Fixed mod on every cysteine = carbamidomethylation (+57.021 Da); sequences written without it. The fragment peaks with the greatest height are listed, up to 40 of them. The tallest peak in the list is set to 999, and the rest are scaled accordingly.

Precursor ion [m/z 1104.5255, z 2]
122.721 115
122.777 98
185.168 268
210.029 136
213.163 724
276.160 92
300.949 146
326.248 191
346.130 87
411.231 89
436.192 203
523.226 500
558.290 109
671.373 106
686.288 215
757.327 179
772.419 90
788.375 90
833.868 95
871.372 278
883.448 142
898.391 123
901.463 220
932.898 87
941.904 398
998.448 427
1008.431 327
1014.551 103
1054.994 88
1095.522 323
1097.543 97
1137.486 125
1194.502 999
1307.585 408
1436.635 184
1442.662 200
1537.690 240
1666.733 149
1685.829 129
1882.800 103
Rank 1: VLISEETEIGEHNAYSCEK
Certainty: 99%
Mods: only the fixed ones
Elemental formula: C93H146N24O36S
Calculated mass: 2207.0052 Da
Error: +14.1 ppm
Intensity explained: 88%
Bond coverage: 17 of 18
Protein match: Acetaldehyde dehydrogenase (BTBSAS_20015, A0A1D2LUF8)
Organism: Brochothrix thermosphacta
Observed mass: 2207.036 Da
Stretches of unproven order: E18-K19
Identified fragments:
m/z 185.168: a2+
m/z 213.163: b2+
m/z 276.160: y2+
m/z 326.248: b3+
m/z 346.130: internal SEE
m/z 436.192: y3+
m/z 523.226: y4+
m/z 671.373: b6+
m/z 686.288: y5+
m/z 757.327: y6+
m/z 772.419: b7+
m/z 833.868: y14++
m/z 871.372: y7+
m/z 883.448: b8-H2O+
m/z 898.391: y15++
m/z 901.463: b8+
m/z 932.898: y16-H2O++
m/z 941.904: y16++
m/z 998.448: y17++
m/z 1008.431: y8+
m/z 1014.551: b9+
m/z 1054.994: y18++
m/z 1095.522: p-H2O++
m/z 1137.486: y9+
m/z 1194.502: y10+
m/z 1307.585: y11+
m/z 1436.635: y12+
m/z 1537.690: y13+
m/z 1666.733: y14+
m/z 1685.829: b15+
m/z 1882.800: y16+

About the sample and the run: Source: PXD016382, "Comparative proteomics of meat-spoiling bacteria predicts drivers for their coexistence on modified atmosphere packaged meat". Digestion: trypsin. Data were collected with HCD fragmentation on Q Exactive HF-X.